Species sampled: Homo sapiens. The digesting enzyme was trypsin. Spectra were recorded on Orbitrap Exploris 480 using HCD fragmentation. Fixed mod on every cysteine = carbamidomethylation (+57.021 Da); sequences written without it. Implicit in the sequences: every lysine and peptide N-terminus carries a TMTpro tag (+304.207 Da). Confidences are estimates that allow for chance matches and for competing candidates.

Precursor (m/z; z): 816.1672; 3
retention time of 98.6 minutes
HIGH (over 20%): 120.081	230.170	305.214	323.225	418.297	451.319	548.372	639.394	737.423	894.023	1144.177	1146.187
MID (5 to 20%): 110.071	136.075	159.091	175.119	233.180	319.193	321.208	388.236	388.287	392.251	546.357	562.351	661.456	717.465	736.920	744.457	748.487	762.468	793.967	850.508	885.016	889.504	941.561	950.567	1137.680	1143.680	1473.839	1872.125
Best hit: LQILSLRDNDLISLPK
Match probability: 90%
Other possibilities: n/a
PTMs: only the fixed ones | Formula: C98[13C]14H194N24[15N]4O31 | Theoretical neutral mass: 2445.4816 Da | Matched intensity: 33% | Cleavages seen: 7 of 15 | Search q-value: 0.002 | Measured neutral mass: 2445.480 Da | Residues whose order the peaks leave open: I3-D10
Annotation: 305.214 whole tag, 418.297 b1, 451.319 y1, 546.357 b2, 548.372 y2, 661.456 y3, 736.920 b10^2, 748.487 y4, 885.016 b13-NH3^2